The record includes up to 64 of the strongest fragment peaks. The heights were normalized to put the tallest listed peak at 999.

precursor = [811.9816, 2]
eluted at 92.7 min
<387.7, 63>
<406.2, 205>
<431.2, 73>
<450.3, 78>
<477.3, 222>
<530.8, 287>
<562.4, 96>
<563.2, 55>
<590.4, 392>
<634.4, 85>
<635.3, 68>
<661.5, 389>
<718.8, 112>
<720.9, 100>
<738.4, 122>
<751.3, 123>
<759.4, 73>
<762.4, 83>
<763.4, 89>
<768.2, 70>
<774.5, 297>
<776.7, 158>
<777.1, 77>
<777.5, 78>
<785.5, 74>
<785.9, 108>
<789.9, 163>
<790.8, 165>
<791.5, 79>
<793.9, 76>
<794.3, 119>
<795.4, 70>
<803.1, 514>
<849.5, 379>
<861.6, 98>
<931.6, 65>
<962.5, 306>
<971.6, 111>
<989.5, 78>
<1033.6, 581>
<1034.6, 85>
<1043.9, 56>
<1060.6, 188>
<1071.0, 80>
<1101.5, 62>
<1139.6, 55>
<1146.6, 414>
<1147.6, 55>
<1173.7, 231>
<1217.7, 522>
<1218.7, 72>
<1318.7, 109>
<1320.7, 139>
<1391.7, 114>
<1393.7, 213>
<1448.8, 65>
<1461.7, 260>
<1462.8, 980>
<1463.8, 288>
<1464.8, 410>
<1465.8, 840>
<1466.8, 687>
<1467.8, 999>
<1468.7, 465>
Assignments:
450.3	y(4)
634.4	y(6)
762.4	y(7)
849.5	y(8)
962.5	y(9)
1033.6	y(10)
1146.6	y(11)
1217.7	y(12)
406.2	b(1)
477.3	b(2)
590.4	b(3)
661.5	b(4)
774.5	b(5)
861.6	b(6)
989.5	b(7)
1060.6	b(8)
1173.7	b(9)
1320.7	b(10)
1391.7	b(11)
1448.8	b(12)
971.6	b(7)-H2O
562.4	a(3)
803.1	precursor-H2O++
1034.6	y(10) isotope
1147.6	y(11) isotope
1218.7	y(12) isotope
Putative IDs: {"[TMTpro]-TALALSQALFAGR": "very strong, 99%"}
Modifications: a TMTpro tag on the N-terminus; Molecular formula: C67[13C]7H124N18[15N]2O20; Bonds covered: 12 of 12; From protein: Pantothenate synthetase (panC, A0A291QDH1); Location: 199-211; Taxon: Streptomyces formicae; Precursor neutral mass: 1621.949 Da; Residues whose order the peaks leave open: none

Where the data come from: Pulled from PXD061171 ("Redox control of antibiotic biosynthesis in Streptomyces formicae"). Organism(s): Streptomyces formicae. Sample details: material: whole-cell biomass; medium: SFM agar; time: 5 days growth. The digest was prepared with trypsin. Fragmentation: CID; instrument: Orbitrap Eclipse. Low-resolution MS/MS; allow 0.5 m/z on fragment masses.